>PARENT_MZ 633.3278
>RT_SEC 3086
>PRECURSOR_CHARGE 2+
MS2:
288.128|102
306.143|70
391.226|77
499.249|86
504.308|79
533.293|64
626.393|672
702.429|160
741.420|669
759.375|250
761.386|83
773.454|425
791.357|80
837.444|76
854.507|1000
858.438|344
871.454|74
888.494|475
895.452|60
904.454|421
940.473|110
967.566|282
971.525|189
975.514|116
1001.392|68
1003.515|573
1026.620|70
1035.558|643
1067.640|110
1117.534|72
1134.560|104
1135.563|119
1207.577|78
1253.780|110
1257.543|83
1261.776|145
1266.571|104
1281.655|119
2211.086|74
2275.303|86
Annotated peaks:
m/z 702.429: y6
m/z 773.454: y7 +A
m/z 888.494: y8 +D
m/z 1035.558: y9 +F
m/z 791.357: b7
m/z 904.454: b8 +L
m/z 1003.515: b9 +V
m/z 1134.560: b10 +M
m/z 871.454: y8-NH3
m/z 1117.534: b10-NH3
m/z 975.514: a9
m/z 1135.563: b10 M+1
Sequence: TEFDAARLVML - 0.99
PTMs: none
Calculated mass: 1264.6486 Da
Cleavages seen: 8 of 10
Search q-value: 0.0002
Protein: Vacuolar protein sorting-associated protein 45 (VPS45, Q9NRW7)
Protein's organism: Homo sapiens
Residues whose order the peaks leave open: T1-E2, A6-R7

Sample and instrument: This sample is of Homo sapiens origin. Recorded for this sample: material: pleural effusion cells; clinical group: epithelioid malignant pleural mesothelioma; extract: HLA class I peptides (W6/32 immunoprecipitation). These peptides were analyzed without prior protease digestion. Mass spectrometer: Bruker Daltonics timsTOF series.